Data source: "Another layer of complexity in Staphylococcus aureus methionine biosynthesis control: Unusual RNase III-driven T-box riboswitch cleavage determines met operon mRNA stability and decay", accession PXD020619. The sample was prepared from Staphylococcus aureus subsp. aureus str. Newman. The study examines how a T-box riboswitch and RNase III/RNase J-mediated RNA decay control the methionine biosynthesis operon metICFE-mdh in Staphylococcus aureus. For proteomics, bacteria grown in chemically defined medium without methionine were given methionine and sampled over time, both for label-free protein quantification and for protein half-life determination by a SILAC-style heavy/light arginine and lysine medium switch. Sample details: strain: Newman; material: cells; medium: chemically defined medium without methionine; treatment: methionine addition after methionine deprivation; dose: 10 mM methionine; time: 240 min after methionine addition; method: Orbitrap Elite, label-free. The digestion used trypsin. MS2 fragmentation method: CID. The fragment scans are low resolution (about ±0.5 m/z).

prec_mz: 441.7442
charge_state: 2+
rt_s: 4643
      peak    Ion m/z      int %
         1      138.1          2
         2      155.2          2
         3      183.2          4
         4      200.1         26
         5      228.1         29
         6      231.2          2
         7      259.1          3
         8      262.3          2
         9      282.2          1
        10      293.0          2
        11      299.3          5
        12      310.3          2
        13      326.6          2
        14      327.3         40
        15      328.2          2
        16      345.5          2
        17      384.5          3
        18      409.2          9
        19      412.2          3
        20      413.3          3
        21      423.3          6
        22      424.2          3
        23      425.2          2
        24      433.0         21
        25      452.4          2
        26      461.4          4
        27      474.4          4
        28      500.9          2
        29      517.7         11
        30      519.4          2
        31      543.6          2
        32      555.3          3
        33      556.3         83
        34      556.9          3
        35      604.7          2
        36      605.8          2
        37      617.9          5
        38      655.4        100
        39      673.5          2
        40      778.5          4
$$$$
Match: NLVFFSR
Probability correct: 99%
Could also be: nothing close
Calculated mass: 881.4759 Da; Precursor error: -2.4 ppm; Intensity explained: 79%; Backbone bonds with an ion: 3 of 6; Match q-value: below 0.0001; Protein match: Uncharacterized protein (NWMN_2386, A0A0H3KIS6); Location: 682-688; Measured neutral mass: 881.474 Da; Residues the ladder does not order: N1-L2, F5-R7
Fragment assignments:
ion	m/z
y5	655.4
y4	556.3
b3	327.3
b2	228.1
a2	200.1
parent-H2O++	433.0
y3	409.2
a3	299.3
b4	474.4
b3-NH3	310.3